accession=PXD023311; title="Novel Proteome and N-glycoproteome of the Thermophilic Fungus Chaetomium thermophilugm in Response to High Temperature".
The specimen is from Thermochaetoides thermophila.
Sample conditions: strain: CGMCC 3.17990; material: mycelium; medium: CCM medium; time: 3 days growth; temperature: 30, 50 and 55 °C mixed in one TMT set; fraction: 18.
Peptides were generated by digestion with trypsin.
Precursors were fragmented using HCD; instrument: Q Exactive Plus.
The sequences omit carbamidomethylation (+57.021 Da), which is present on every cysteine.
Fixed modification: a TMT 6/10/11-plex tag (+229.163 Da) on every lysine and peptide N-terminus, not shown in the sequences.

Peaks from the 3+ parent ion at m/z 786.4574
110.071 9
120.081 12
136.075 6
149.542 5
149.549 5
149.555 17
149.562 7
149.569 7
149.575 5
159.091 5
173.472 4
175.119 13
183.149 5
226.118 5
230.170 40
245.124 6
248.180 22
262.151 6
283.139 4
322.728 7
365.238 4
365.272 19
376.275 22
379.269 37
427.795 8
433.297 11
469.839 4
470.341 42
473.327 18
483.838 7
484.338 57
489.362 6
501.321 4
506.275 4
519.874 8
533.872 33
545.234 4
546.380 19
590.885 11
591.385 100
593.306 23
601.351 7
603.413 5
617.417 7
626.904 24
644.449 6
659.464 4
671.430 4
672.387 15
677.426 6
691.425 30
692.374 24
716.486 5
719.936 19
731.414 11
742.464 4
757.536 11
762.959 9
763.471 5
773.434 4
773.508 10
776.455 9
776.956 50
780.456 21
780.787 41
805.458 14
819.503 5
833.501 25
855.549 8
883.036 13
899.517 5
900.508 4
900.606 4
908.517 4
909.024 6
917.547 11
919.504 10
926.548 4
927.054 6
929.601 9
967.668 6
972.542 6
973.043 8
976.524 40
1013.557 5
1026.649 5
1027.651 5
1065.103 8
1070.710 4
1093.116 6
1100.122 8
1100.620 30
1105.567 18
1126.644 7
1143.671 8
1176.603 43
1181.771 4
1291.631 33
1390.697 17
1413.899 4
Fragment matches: b7++ 591.385, b5++ 484.338, b11++ 776.956, y11 1176.603, precursor-NH3+++ 780.787, tag ion 230.170, y9 976.524, b3++ 379.269, y12 1291.631, b6++ 533.872, b9++ 691.425, b12++ 833.501, y6 692.374, b8++ 626.904, y5 593.306, precursor-H2O+++ 780.456, b10++ 719.936, y10 1105.567, y13 1390.697, y7 805.458, b13++ 883.036, y1 175.119, b14-H2O++ 917.547, b3 757.536, y8 919.504, b4++ 427.795, b2++ 322.728, b2 644.449, b5 967.668, y2-NH3 245.124, b14++ isotope 927.054, y2 262.151, b7 1181.771, b14++ 926.548, y4 506.275
Best hit: GKLPIVDAEGNLVSMISR
Match confidence: 99%
Elemental formula: C98[13C]8H183N25[15N]2O30S
Precursor error: -2.1 ppm
Intensity explained: 59%
Cleavages seen: 15 of 17
Protein match: Inosine-5'-monophosphate dehydrogenase (CTHT_0060430, G0SF13)
Protein positions: 222-239
Taxon: Chaetomium thermophilum
Residues whose order the peaks leave open: G1-K2, M15-I16